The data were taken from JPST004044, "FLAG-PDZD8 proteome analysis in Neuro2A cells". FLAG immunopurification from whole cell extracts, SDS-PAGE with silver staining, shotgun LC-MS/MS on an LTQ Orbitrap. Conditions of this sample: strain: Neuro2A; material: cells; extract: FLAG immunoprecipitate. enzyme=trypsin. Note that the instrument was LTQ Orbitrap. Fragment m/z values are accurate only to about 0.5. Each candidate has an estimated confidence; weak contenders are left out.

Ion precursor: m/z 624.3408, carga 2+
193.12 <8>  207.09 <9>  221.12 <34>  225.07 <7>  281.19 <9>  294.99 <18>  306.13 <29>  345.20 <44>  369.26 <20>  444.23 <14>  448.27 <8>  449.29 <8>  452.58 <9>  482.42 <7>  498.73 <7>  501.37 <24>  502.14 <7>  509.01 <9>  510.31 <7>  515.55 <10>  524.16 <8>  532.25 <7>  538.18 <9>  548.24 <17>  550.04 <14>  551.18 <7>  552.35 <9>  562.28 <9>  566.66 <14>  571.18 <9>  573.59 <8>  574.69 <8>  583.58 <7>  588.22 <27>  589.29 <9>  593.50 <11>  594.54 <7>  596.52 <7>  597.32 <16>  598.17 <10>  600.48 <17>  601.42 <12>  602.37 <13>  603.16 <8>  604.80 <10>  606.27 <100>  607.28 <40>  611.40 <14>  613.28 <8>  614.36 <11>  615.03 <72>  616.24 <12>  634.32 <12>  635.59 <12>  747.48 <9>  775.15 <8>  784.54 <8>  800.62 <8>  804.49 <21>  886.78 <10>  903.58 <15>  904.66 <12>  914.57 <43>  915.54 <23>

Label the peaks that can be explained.
m/z 345.20: y3
m/z 444.23: y4
m/z 501.37: y5
m/z 614.36: y6
m/z 800.62: y7
m/z 914.57: y8
m/z 221.12: b1
m/z 448.27: b3
m/z 634.32: b4
m/z 747.48: b5
m/z 804.49: b6
m/z 903.58: b7
m/z 596.52: y6-18
m/z 193.12: a1
m/z 306.13: a2
m/z 606.27: a4
m/z 615.03: p-18(2+)
m/z 915.54: y8+i

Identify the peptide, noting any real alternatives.
[+57.0215]-YLNWIGVPTK
Match confidence: strong, 90%
Close rivals: none